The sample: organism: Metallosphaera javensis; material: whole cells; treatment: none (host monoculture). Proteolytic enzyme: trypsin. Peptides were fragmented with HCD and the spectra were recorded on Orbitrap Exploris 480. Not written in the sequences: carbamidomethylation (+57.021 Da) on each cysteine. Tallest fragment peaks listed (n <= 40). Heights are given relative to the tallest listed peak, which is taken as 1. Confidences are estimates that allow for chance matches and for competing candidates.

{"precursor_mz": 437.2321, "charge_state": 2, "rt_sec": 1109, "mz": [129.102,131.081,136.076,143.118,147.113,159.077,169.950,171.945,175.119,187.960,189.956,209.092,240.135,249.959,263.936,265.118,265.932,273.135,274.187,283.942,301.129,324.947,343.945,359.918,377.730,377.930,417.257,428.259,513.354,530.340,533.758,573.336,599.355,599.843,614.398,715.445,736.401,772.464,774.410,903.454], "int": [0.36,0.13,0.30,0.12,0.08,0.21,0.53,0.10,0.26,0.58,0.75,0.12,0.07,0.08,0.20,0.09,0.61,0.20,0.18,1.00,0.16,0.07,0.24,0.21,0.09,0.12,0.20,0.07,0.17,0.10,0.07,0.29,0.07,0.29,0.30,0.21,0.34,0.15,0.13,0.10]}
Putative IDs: {"HYVAEVR": "98%"}
Modified residues: none
Formula: C39H60N12O11
Theoretical neutral mass: 872.4505 Da
Error: -0.9 ppm
Observed mass: 872.450 Da
Order taken from the database: V3-E5
Annotation: 175.119 = y1 +R, 274.187 = y2 +V, 573.336 = y5 +VAE, 736.401 = y6 +Y, 301.129 = b2 +HY, 273.135 = a2, 136.076 = immonium Y
Probably mixed in: NKYEDEINKR, 3+, precursor 436.89. Ions: 417.257 = y3, 530.340 = y4, 774.410 = y6, 903.454 = y7